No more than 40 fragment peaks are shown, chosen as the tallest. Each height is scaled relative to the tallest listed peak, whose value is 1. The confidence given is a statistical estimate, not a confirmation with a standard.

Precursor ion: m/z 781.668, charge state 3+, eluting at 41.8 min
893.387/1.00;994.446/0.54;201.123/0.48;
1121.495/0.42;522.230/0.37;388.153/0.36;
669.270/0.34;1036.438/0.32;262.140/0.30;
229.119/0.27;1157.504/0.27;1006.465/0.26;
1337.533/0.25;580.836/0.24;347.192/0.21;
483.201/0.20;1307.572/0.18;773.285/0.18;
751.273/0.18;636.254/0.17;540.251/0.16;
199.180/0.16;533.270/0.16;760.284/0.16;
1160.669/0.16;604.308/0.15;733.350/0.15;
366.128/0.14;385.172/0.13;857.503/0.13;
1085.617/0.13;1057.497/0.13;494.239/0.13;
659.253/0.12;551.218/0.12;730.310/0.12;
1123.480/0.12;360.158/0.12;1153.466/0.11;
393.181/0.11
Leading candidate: PSAEHPWC[+57.0215]AWDIC[+57.0215]EAWAEK
Probability: 99%
Also possible: none in contention
PTMs: carbamidomethylation on C8 and carbamidomethylation on C13; Chemical formula: C105H143N27O31S2; Backbone bonds with an ion: 12 of 18; Precursor neutral mass: 2341.982 Da; Residues whose order the peaks leave open: S2-E4, P6-C8, A17-K19
Fragment ions: y7 at 893.387 | int DI-CO at 201.123 | y9 at 1121.495 | b5 at 522.230 | b11 2+ at 669.270 | b9 at 1036.438 | int DI at 229.119 | y8 at 1006.465 | b11 at 1337.533 | y3 at 347.192 | b8 2+ at 483.201 | y10 at 1307.572 | y4 at 533.270 | y5 at 604.308 | y6 at 733.350 | b4 at 385.172 | a5 at 494.239 | y18 2+ at 1123.480

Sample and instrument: Species of origin: Homo sapiens. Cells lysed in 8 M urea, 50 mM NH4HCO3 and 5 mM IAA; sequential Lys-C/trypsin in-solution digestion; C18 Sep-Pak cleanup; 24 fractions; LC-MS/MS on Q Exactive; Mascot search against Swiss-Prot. Conditions of this sample: run type: fraction series; strain: Hep3B; material: cells; health: hepatocellular carcinoma; method: Q Exactive, data-dependent LC-MS/MS; fraction: fraction 4. The fragmentation method was HCD.